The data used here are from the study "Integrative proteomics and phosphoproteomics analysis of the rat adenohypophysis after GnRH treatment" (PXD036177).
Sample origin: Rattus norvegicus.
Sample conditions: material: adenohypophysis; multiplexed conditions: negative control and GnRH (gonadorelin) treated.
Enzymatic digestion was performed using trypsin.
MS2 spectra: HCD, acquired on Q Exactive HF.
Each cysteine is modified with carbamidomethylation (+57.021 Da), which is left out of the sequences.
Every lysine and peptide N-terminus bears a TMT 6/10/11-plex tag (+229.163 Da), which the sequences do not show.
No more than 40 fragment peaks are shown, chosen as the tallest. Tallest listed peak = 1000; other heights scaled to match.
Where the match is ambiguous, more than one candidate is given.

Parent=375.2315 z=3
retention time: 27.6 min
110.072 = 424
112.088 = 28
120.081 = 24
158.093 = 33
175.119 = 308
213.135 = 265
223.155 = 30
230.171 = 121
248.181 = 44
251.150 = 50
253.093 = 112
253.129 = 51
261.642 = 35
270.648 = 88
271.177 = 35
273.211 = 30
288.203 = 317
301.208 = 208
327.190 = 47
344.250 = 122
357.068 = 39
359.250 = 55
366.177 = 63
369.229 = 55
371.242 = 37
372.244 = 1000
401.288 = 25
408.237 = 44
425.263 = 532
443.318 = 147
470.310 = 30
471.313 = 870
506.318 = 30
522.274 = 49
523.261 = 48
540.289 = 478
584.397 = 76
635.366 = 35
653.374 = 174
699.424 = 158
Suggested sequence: AAVLDHLR
Posterior probability: 99%
Mods: only the fixed ones
Molecular formula: C47[13C]4H87N14[15N]O13
Calculated mass: 1122.6712 Da
Precursor error: +1.3 ppm
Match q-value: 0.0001
Protein match: Similar to RIKEN cDNA 1110055N21 (Predicted) (Ints5, A6HZX2)
Peak annotations: Imm-H = 110.07 | Imm-R-NH3 = 112.09 | y1-NH3 = 158.09 | y1 = 175.12 | y3^2+ = 213.14 | internal-HL-CO = 223.16 | whole tag = 230.17 | internal-HL = 251.15 | internal-DH = 253.09 | y4-H2O^2+ = 261.64 | y4^2+ = 270.65 | y2-NH3 = 271.18 | a1 = 273.21 | y2 = 288.20 | b1 = 301.21 | y5^2+ = 327.19 | a2 = 344.25 | internal-LDH = 366.18 | p-H2O^3+ = 369.23 | b2 = 372.24 | y3-NH3 = 408.24 | y3 = 425.26 | a3 = 443.32 | b3 = 471.31 | y4-H2O = 522.27 | y4-NH3 = 523.26 | y4 = 540.29 | b4 = 584.40 | y5-H2O = 635.37 | y5 = 653.37 | b5 = 699.42